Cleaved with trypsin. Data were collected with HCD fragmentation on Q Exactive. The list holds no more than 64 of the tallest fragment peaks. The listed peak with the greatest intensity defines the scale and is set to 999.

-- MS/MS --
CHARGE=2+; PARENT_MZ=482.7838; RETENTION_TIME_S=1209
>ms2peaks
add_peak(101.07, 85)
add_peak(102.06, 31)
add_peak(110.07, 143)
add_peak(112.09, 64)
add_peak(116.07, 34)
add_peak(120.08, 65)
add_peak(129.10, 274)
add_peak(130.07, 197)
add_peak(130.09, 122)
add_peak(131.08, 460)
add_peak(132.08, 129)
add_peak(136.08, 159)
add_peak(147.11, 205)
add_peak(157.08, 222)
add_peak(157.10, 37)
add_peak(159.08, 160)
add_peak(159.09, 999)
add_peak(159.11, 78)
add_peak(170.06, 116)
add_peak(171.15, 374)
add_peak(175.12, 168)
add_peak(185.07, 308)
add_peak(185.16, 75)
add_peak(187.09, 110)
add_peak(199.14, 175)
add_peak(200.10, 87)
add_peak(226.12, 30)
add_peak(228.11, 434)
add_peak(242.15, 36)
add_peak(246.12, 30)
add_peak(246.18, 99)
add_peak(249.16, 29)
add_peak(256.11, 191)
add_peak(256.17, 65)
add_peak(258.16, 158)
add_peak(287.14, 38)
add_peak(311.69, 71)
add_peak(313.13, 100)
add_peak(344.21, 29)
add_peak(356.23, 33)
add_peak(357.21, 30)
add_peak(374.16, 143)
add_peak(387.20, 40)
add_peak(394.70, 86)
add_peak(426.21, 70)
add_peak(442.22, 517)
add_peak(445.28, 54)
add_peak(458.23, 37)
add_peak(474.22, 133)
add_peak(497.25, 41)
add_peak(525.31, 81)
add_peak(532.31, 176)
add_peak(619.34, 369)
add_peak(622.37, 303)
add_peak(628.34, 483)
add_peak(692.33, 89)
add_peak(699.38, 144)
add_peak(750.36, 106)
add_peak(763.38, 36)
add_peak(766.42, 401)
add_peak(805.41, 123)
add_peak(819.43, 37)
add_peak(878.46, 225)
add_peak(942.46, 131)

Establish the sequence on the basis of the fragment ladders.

The neutral mass is 963.553 Da for the 2+ precursor at m/z 482.7838.

y series read C-terminus first; origin at water plus a proton (19.018):
y1 175.12: +156.10 = R
y ion 525.31: +350.19 = a gap, left open
y ion 622.37: +97.06 = P
y ion 766.42: +144.05 = possibly G + S (order not shown)
From the final y ion to the full peptide (MH+): 198.14 = tentatively V + V

From a start of one proton (1.007), the b ions read from the N-terminal end:
b2 199.14: +198.13 = tentatively V + V
b3 256.17: +57.03 = G

Across the two ladders, b 256.17 to the complement of y 622.37: 87.03 = S

Together the steps give [198.13 Da]GSP[350.19 Da]R, with each open stretch written as its mass.

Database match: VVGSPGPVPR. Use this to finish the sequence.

VV weighs 198.137, for the gap of 198.13.
GPVP weighs 350.195, for the gap of 350.19.
Peptide mass: 963.550 Da (calculated).

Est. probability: 0.98
Identified fragments: 112.09 -> imm R-NH3; 171.15 -> a2; 175.12 -> y1; 199.14 -> b2; 256.17 -> b3; 311.69 -> y6^2; 525.31 -> y5; 622.37 -> y6; 766.42 -> y8